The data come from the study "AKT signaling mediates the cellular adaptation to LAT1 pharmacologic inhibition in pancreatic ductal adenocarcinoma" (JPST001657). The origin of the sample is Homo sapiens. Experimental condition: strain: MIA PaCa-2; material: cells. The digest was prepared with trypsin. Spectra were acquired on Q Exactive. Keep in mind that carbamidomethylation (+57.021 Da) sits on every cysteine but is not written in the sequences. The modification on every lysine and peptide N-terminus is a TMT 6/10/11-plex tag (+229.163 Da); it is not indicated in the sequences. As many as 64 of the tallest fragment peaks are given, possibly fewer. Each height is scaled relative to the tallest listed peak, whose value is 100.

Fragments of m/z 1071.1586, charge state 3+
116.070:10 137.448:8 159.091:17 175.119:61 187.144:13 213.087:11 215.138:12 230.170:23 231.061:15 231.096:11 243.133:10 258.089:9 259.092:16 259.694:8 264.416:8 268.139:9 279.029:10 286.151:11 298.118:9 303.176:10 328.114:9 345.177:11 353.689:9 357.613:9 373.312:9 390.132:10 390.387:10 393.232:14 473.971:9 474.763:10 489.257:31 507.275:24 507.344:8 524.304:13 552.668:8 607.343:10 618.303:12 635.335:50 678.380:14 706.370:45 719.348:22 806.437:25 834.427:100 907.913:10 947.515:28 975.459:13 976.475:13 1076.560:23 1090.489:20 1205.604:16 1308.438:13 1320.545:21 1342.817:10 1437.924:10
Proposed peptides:
1. YNQAQLEELDDETLDDDQQTEWQR (prob. 99%)
Modified residues: only the fixed ones | Theoretical neutral mass: 3210.4428 Da | Precursor error: +3.5 ppm | Share of listed intensity explained: 74% | Bond coverage: 16 of 23 | Source protein: Exportin-6 (XPO6, Q96QU8) | Location: 465-488
Identified fragments: y1 at 175.119, y2 at 303.176, y3 at 489.257, y4 at 618.303, y5 at 719.348, y7 at 975.459, y8 at 1090.489, y10 at 1320.545, b1 at 393.232, b2 at 507.275, b3 at 635.335, b4 at 706.370, b5 at 834.427, b6 at 947.515, b7 at 1076.560, b8 at 1205.604, y2-NH3 at 286.151, a3 at 607.343, a4 at 678.380, a5 at 806.437, TL-CO internal at 187.144, ET-H2O internal at 213.087, TL internal at 215.138, DD internal at 231.061, ET internal at 231.096, LE internal at 243.133, EE internal at 259.092, imm W at 159.091, intact tag at 230.170